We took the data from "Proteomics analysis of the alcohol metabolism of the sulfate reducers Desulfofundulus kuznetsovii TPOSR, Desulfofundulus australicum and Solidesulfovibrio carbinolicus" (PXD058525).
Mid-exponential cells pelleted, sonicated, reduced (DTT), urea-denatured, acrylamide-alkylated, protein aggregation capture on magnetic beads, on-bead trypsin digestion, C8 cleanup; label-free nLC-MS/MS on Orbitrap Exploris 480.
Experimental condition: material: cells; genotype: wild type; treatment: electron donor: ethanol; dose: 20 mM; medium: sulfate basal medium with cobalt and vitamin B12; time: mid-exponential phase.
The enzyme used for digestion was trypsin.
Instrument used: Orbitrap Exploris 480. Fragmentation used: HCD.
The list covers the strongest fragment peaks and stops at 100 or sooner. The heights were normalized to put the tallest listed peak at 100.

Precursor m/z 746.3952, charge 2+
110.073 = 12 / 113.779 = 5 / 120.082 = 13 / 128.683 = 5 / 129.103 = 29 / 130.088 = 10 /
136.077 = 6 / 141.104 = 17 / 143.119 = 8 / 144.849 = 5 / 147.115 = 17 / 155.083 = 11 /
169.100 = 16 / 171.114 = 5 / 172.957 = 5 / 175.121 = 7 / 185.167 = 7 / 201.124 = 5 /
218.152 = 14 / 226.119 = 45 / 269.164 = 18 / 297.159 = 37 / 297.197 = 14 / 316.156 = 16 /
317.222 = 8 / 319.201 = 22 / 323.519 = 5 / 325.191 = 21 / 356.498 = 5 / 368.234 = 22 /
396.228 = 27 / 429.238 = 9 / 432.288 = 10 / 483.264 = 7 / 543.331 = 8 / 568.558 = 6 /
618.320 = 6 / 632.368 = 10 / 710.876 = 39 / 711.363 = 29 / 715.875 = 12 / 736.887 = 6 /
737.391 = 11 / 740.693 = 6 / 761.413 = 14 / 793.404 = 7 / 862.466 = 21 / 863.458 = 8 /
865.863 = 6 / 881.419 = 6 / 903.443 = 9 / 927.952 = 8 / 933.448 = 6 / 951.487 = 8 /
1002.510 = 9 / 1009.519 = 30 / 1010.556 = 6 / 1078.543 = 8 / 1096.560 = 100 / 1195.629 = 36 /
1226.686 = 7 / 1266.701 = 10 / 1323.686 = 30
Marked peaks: 1096.560 = y10; 226.119 = b3; 710.876 = y14(2+); 297.159 = b4; 1195.629 = y11; 1009.519 = y9; 1323.686 = y13; 129.103 = y1-18; 396.228 = b5; 368.234 = a5; 319.201 = y3; 325.191 = int(PGAV); 862.466 = y8; 269.164 = a4; 141.104 = a2; 147.115 = y1; 169.100 = b2; 761.413 = y7; 218.152 = y2; 120.082 = imm(F); 737.391 = precursor-18(2+); 155.083 = int(PG); 432.288 = y4; 632.368 = y6; 130.088 = y1-17; 1078.543 = y10-18; 143.119 = int(AV-28); 483.264 = b6; 171.114 = int(AV); 201.124 = y2-17
First choice: APGAVSFTEAEITAK [very strong]
Monoisotopic mass: 1490.7617 Da
Precursor error: +9.5 ppm
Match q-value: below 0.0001
From protein: Damage-control phosphatase ARMT1-like metal-binding domain-containing protein (C3Y92_06435, A0A4P6HJ70)
Measured neutral mass: 1490.776 Da